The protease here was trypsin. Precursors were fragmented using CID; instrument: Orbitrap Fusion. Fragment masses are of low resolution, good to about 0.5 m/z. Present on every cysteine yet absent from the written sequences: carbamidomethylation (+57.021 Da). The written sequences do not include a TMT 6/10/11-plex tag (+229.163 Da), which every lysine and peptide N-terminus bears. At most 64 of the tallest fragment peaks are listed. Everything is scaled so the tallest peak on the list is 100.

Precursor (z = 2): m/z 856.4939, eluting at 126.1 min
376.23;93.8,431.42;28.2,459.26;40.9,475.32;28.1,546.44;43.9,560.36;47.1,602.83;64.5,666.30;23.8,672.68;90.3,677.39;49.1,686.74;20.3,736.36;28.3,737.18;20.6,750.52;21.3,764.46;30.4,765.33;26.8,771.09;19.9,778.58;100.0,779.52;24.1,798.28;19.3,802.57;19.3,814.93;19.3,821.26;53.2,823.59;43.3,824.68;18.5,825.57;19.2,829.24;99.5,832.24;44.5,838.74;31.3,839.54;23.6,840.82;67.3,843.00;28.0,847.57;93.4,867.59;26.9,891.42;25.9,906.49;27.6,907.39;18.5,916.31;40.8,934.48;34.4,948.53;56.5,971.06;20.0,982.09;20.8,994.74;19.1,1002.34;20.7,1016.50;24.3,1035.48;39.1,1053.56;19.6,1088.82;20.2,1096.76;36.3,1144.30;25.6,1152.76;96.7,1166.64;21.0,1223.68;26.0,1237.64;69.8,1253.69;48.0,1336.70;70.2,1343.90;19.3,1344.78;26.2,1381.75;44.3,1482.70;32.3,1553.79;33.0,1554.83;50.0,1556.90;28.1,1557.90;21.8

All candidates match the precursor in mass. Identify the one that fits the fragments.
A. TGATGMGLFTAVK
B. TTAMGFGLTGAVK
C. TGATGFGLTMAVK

Choose C, TGATGFGLTMAVK. Number of matched b and y ions: 12 for A, 8 for B and 19 for C.

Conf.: 99%
Fragment assignments: {"y1": 376.23, "b3": 459.26, "y2": 475.32, "y3": 546.44, "b4": 560.36, "y4": 677.39, "a6": 736.36, "b6": 764.46, "y5": 778.58, "y5 M+1": 779.52, "precursor-H2O 2+": 847.57, "y6": 891.42, "a8": 906.49, "b8": 934.48, "y7": 948.53, "b9": 1035.48, "y9": 1152.76, "b10": 1166.64, "b11": 1237.64, "y10": 1253.69, "b12": 1336.70, "y12": 1381.75}